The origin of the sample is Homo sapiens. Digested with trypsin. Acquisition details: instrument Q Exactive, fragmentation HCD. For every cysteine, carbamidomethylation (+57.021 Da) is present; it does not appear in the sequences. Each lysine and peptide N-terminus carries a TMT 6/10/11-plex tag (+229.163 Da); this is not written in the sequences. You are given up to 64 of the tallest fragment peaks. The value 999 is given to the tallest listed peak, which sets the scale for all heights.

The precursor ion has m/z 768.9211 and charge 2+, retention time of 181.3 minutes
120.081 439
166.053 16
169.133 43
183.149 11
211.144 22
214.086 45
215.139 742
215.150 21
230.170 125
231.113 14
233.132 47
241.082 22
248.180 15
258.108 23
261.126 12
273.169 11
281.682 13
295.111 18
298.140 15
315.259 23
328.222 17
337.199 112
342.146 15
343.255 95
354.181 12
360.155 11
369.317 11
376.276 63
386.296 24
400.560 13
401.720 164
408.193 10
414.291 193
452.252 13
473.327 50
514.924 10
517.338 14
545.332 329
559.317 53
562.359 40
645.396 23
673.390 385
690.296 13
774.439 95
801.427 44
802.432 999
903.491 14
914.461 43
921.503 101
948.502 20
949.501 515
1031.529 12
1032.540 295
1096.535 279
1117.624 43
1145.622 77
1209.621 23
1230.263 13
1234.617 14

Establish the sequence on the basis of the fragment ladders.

The neutral mass of the precursor (m/z 768.9211, 2+) is 1535.828 Da.

For the b series, read from the N-terminus and start from a proton (1.007):
b1 343.255: +342.248 = L/I with the terminal +229.16
b2 414.291: +71.036 = A
b3 545.332: +131.041 = M
b4 673.390: +128.058 = Q
b5 802.432: +129.042 = E
b6 949.501: +147.069 = F
b7 1096.535: +147.034 = M(+15.99)
b8 1209.621: +113.086 = L/I
The last b ion falls 309.20 short of MH+ minus water, which corresponds to an open gap

Result: LAMQEFM(ox)L[309.20], incomplete where a mass is shown. Read L as L or I.

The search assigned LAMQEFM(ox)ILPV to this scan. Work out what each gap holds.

The gap of 309.20 is LPV, calculated 309.205.
Peptide mass: 1535.829 Da (calculated).

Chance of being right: 99%
Fragment ions:
215.14 y2
328.22 y3
343.26 b1
414.29 b2
545.33 b3
673.39 b4
802.43 b5
949.50 b6
1096.54 b7
1209.62 b8
1032.54 b7-CH4SO
1145.62 b8-CH4SO
315.26 a1
386.30 a2
517.34 a3
645.40 a4
774.44 a5
921.50 a6
183.15 internal LP-CO
211.14 internal LP
233.13 internal M(ox)I-CO
258.11 internal QE
261.13 internal M(ox)I
295.11 internal FM(ox)
408.19 internal FM(ox)I
120.08 Imm-F
230.17 intact tag